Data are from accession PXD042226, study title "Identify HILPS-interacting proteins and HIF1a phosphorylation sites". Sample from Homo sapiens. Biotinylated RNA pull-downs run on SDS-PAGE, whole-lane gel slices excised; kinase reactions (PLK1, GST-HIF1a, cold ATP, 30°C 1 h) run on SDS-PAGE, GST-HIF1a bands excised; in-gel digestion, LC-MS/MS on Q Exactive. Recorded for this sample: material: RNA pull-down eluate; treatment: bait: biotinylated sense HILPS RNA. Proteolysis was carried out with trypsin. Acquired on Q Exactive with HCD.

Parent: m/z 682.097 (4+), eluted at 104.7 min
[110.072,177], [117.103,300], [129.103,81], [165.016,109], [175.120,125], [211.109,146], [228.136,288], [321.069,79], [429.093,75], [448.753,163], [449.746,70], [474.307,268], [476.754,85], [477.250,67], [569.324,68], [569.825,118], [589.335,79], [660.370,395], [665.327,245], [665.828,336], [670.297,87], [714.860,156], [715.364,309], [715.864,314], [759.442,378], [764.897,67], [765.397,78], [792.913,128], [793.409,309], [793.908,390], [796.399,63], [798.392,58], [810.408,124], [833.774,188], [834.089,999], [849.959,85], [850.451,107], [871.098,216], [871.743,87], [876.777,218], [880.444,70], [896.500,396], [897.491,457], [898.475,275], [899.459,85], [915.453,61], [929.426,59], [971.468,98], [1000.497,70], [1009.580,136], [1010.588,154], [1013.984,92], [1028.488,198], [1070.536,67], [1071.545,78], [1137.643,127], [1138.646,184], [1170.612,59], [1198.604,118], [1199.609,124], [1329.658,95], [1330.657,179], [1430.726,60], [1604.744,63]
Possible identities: no peptide assigned
Precursor neutral mass: 2724.359 Da